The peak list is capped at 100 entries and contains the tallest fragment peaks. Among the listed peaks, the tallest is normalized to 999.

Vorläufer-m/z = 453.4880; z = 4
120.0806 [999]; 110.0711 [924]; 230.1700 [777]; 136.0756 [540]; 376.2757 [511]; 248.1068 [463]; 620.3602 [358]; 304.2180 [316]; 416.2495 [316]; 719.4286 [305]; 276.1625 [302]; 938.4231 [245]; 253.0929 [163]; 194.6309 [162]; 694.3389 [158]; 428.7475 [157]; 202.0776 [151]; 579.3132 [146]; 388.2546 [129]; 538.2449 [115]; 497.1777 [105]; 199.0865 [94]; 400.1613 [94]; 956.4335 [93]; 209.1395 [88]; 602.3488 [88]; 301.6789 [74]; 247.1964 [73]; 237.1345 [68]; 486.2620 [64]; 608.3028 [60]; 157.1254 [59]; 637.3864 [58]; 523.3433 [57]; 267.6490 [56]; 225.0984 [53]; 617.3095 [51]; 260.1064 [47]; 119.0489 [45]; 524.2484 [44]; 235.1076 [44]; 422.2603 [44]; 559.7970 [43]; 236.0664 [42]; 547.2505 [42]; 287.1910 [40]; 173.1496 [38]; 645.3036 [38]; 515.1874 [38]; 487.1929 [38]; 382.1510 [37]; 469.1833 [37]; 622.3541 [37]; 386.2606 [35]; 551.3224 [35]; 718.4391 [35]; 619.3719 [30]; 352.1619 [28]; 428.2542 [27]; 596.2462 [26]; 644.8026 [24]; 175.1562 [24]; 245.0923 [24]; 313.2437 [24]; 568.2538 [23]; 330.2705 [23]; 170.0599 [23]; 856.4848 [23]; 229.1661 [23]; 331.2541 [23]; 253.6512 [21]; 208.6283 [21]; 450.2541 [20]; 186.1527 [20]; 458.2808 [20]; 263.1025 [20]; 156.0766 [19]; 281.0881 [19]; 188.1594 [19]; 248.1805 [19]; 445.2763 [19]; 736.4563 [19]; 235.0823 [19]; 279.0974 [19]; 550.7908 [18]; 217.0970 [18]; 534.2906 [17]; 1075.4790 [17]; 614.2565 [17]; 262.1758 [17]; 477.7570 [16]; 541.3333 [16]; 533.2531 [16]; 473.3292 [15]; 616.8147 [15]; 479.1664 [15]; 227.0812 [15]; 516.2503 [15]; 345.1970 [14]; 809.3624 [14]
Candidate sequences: no peptide assigned

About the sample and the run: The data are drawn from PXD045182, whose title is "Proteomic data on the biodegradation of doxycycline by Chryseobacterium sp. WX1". Sample species: Chryseobacterium sp. P567. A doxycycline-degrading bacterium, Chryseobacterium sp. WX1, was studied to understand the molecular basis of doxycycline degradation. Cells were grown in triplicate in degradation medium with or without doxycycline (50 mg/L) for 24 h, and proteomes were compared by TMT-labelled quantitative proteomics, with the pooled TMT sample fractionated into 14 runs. Sample details: strain: WX1; material: cells; time: 24 h; medium: doxycycline degradation medium. enzyme=trypsin. Setup: Orbitrap Exploris 480, HCD.